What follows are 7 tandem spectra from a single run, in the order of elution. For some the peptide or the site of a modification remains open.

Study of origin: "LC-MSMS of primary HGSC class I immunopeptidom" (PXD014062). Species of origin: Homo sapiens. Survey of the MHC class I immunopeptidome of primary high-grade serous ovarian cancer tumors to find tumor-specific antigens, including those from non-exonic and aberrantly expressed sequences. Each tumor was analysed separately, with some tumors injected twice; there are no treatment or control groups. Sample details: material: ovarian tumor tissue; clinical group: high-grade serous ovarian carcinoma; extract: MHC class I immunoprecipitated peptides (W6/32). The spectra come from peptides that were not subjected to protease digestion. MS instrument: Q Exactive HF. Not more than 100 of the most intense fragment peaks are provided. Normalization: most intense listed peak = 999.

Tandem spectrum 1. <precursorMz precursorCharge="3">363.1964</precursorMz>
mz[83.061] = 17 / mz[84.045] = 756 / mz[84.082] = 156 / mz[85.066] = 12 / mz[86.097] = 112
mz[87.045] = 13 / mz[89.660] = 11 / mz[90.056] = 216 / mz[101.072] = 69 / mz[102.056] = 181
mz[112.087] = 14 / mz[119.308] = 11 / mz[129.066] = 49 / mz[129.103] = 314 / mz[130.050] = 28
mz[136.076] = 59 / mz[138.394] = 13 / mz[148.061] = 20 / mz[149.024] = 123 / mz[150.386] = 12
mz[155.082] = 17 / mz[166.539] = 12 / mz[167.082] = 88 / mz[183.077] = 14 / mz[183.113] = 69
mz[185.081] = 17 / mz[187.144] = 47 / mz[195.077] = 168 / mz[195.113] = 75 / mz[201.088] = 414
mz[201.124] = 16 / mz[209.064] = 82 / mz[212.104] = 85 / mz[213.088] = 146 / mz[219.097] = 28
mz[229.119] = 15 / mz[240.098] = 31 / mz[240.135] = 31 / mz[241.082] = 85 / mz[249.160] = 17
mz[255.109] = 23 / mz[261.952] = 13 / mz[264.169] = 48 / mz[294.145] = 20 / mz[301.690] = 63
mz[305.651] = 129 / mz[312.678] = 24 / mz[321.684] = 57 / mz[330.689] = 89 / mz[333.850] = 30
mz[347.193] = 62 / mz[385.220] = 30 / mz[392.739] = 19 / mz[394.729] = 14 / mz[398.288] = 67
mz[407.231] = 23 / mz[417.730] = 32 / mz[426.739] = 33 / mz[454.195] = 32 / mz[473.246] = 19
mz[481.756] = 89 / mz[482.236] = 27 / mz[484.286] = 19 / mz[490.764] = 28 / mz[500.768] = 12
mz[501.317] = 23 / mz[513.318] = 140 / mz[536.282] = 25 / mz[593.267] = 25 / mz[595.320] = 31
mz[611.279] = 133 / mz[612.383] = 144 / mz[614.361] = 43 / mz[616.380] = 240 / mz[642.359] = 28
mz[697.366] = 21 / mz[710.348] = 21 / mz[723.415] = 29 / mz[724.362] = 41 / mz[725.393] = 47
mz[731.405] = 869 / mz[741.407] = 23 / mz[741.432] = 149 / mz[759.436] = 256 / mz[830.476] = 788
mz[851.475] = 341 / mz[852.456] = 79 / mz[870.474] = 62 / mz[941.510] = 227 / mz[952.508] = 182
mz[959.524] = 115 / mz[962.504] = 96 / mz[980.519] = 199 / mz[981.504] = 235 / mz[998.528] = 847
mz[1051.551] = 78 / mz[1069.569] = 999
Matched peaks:
- 90.056: y1
- 219.097: y2
- 347.193: y3
- 616.380: y5
- 731.405: y6
- 830.476: y7
- 959.524: y8
- 998.528: b8
- 201.088: y2-H2O
- 407.231: y7-NH3²⁺
- 941.510: y8-H2O
- 240.098: b2-H2O
- 241.082: b2-NH3
- 454.195: b4-H2O
- 611.279: b5-NH3
- 305.651: b5-H2O²⁺
- 724.362: b6-NH3
- 851.475: b7-H2O
- 852.456: b7-NH3
- 426.739: b7-NH3²⁺
- 980.519: b8-H2O
- 981.504: b8-NH3
- 490.764: b8-H2O²⁺
- 101.072: a1
- 201.124: internal-EV-CO
- 229.119: internal-EV
- 385.220: internal-DRI
- 398.288: internal-RIK
- 484.286: internal-VDRI
- 513.318: internal-DRIK
- 84.045: Imm-E-H2O
- 84.082: Imm-K-NH3
- 86.097: Imm-L/I
- 102.056: Imm-E
- 112.087: Imm-R-NH3
Ranked matches:
1. QEVDRIKEA	99%
Error: +0.4 ppm; Backbone bonds with an ion: 7 of 8

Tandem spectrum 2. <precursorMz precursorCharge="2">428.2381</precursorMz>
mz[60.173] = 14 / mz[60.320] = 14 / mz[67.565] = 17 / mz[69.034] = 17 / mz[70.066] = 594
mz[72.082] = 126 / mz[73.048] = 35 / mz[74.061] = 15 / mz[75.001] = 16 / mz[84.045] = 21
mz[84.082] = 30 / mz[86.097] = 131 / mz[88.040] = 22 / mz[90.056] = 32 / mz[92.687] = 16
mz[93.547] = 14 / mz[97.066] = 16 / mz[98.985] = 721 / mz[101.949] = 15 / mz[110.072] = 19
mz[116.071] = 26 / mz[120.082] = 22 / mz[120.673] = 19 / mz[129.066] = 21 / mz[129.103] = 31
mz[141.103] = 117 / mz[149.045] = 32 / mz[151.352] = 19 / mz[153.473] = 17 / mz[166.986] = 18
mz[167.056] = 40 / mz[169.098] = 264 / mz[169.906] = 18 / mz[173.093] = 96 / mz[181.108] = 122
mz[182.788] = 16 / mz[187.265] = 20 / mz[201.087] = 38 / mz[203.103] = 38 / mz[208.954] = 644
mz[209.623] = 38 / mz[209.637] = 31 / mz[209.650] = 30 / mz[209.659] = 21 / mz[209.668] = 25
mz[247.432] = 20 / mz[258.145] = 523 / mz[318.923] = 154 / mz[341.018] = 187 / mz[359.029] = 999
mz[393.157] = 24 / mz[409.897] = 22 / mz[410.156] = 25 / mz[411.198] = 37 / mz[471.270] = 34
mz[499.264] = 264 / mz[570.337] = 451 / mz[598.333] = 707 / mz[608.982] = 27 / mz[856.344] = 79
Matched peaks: no ion series assigned
Ranked matches: no peptide assigned

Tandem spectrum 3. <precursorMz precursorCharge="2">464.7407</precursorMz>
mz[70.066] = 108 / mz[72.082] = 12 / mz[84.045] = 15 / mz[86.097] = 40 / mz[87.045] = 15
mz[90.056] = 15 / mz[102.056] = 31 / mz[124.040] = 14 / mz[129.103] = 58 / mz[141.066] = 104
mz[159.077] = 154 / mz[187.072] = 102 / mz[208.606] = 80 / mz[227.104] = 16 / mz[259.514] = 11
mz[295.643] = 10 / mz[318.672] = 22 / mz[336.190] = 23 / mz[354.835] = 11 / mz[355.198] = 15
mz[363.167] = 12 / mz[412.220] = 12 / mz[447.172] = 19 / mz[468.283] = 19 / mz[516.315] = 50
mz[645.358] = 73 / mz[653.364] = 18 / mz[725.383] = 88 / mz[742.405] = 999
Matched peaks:
- 90.056: y1
- 516.315: y5
- 645.358: y6
- 742.405: y7
- 187.072: b2
- 725.383: y7-NH3
- 318.672: b6-H2O²⁺
- 159.077: a2
- 227.104: internal-EP
- 355.198: internal-PEK
- 468.283: internal-PEKL
- 653.364: internal-PEKLGQ
- 70.066: Imm-P
- 84.045: Imm-E-H2O
- 86.097: Imm-L/I
- 102.056: Imm-E
Ranked matches:
1. GEPEKLGQA	95%
Error: +0.7 ppm; Backbone bonds with an ion: 4 of 8

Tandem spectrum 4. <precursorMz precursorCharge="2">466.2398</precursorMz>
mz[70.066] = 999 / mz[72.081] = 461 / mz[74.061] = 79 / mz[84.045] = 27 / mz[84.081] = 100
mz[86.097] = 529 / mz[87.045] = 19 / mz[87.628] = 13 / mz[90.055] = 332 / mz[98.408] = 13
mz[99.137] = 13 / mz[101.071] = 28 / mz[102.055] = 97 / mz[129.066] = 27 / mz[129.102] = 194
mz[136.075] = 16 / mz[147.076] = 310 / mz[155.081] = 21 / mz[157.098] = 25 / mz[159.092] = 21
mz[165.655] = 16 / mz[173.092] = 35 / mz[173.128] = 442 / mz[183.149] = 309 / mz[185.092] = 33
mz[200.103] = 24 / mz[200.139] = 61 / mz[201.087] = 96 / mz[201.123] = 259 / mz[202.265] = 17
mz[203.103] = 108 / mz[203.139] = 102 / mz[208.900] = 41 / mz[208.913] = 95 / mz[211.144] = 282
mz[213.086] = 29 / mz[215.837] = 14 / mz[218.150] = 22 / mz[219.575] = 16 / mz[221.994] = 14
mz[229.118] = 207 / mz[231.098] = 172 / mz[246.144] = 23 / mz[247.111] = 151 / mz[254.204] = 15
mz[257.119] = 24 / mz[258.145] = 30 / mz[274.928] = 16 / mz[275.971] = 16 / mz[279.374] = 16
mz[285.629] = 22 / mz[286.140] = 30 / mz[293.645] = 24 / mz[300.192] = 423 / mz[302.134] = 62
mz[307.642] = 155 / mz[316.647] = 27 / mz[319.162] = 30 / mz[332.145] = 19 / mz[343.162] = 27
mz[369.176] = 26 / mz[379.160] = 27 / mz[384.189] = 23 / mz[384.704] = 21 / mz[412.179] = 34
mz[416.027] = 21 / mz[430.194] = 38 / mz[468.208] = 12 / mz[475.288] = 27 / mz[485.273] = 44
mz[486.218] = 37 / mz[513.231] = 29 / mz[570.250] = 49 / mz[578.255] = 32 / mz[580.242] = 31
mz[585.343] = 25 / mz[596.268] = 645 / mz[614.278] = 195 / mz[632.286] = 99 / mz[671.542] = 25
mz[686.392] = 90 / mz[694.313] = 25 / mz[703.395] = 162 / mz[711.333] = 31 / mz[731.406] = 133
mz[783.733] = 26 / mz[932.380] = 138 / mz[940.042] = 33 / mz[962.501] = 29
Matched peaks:
- 90.055: y1
- 203.139: y2
- 300.192: y3
- 231.098: b2
- 302.134: b3
- 430.194: b4
- 632.286: b6
- 213.086: b2-H2O
- 412.179: b4-H2O
- 513.231: b5-H2O
- 614.278: b6-H2O
- 711.333: b7-H2O
- 74.061: a1
- 203.103: a2
- 70.066: Imm-P
- 84.045: Imm-E-H2O
- 86.097: Imm-L/I
- 101.071: Imm-Q
- 102.055: Imm-E
Ranked matches:
1. TEAQTTPLA	99%
Error: -0.8 ppm; Backbone bonds with an ion: 6 of 8

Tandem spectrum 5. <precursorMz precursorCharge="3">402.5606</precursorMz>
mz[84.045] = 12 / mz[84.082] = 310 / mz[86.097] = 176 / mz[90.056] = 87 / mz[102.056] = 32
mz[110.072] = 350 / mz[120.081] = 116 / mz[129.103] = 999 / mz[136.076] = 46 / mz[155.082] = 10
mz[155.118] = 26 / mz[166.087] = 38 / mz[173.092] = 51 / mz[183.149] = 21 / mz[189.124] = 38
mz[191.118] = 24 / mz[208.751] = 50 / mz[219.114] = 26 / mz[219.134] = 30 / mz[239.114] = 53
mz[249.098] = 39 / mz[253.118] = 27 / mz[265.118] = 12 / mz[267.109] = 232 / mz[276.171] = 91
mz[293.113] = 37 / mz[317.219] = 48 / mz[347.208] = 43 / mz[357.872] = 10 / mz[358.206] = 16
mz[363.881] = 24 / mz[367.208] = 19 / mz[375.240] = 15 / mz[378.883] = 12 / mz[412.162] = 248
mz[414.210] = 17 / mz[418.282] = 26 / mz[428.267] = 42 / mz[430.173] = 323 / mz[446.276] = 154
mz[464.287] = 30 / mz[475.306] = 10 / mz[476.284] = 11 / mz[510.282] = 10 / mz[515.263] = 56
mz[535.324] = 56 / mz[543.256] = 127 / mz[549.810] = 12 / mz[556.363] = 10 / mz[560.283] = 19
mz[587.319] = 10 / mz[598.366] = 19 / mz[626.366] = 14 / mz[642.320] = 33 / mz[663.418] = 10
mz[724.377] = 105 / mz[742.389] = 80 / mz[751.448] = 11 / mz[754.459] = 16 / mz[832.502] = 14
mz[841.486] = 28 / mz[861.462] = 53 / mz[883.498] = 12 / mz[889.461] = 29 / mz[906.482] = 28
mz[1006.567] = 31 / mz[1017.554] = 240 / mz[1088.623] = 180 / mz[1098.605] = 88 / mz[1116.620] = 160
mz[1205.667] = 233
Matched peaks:
- 90.056: y1
- 189.124: y2
- 317.219: y3
- 464.287: y4
- 535.324: y5
- 663.418: y6
- 267.109: b2
- 430.173: b3
- 543.256: b4
- 742.389: b6
- 889.461: b7
- 1017.554: b8
- 1116.620: b9
- 446.276: y4-H2O
- 249.098: b2-H2O
- 412.162: b3-H2O
- 724.377: b6-H2O
- 1098.605: b9-H2O
- 549.810: b9-H2O²⁺
- 239.114: a2
- 515.263: a4
- 861.462: a7
- 1088.623: a9
- 1205.667: precursor
- 191.118: internal-AF-CO
- 219.114: internal-AF
- 265.118: internal-EY-CO
- 276.171: internal-FK
- 293.113: internal-EY
- 347.208: internal-KAF
- 375.240: internal-FKV
- 475.306: internal-KAFK
- 476.284: internal-YLKA
- 84.045: Imm-E-H2O
- 84.082: Imm-K-NH3
- 86.097: Imm-L/I
- 102.056: Imm-E
- 110.072: Imm-H
- 120.081: Imm-F
- 136.076: Imm-Y
Ranked matches:
1. HEYLKAFKVA	99%
Error: -0.4 ppm; Backbone bonds with an ion: 8 of 9

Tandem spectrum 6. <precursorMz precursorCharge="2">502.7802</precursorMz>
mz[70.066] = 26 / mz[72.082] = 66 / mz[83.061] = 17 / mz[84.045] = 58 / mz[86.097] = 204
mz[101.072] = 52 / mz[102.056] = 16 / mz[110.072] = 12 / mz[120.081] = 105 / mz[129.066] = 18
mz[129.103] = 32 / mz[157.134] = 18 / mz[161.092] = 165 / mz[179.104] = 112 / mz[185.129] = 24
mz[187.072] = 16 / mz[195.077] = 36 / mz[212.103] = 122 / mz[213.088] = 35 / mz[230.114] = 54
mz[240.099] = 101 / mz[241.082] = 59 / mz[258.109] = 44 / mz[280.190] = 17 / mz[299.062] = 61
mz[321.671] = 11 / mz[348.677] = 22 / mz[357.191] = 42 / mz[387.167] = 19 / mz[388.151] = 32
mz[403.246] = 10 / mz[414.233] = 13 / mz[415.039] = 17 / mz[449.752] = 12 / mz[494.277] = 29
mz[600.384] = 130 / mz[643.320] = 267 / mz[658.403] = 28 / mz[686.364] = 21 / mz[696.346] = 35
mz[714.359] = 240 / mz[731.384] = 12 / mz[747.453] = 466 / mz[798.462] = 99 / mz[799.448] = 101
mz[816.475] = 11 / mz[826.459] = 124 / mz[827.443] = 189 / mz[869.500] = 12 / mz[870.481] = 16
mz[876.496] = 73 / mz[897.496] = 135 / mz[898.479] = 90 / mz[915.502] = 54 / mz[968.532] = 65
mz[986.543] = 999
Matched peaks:
- 161.092: y2
- 600.384: y6
- 747.453: y7
- 876.496: y8
- 258.109: b2
- 731.384: b6
- 915.502: b8
- 240.099: b2-H2O
- 241.082: b2-NH3
- 387.167: b3-H2O
- 388.151: b3-NH3
- 643.320: b5-NH3
- 321.671: b5-H2O²⁺
- 714.359: b6-NH3
- 357.191: b6-H2O²⁺
- 826.459: b7-H2O
- 827.443: b7-NH3
- 897.496: b8-H2O
- 898.479: b8-NH3
- 101.072: a1
- 230.114: a2
- 157.134: internal-AL-CO
- 185.129: internal-AL
- 403.246: internal-FVR
- 72.082: Imm-V
- 84.045: Imm-E-H2O
- 86.097: Imm-L/I
- 102.056: Imm-E
- 120.081: Imm-F
Ranked matches:
1. QEFVRALAA	99%
Error: +0.8 ppm; Backbone bonds with an ion: 6 of 8

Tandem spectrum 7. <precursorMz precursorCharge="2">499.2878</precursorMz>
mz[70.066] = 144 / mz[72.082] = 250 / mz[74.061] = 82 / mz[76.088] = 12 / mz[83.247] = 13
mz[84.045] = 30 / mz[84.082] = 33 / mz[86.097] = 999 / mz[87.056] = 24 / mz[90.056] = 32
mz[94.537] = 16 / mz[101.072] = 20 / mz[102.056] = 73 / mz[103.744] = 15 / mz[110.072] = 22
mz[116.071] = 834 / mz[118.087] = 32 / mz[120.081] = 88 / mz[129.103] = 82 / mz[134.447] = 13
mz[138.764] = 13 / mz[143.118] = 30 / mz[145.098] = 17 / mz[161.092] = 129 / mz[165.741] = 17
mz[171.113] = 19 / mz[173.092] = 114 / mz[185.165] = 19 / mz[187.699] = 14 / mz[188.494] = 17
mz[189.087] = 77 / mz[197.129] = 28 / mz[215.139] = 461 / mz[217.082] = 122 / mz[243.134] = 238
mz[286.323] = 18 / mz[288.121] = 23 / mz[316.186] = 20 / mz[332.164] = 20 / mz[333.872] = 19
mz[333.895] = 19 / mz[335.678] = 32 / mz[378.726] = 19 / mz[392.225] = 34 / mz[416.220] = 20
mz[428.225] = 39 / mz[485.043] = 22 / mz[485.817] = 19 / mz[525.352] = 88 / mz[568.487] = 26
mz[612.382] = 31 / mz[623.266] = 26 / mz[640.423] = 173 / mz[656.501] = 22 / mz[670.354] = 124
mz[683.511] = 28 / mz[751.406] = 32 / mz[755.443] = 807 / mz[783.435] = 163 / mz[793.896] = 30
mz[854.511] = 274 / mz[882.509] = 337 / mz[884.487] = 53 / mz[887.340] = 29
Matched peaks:
- 116.071: y1
- 215.139: y2
- 640.423: y6
- 755.443: y7
- 884.487: y8
- 243.134: b2
- 670.354: b6
- 335.678: b6²⁺
- 783.435: b7
- 392.225: b7²⁺
- 882.509: b8
- 197.129: y2-H2O
- 854.511: a8
- 428.225: internal-DGVR
- 70.066: Imm-P
- 72.082: Imm-V
- 84.045: Imm-E-H2O
- 86.097: Imm-L/I
- 102.056: Imm-E
Ranked matches:
1. LEDGVRLVP	99%
Error: +0.7 ppm; Backbone bonds with an ion: 6 of 8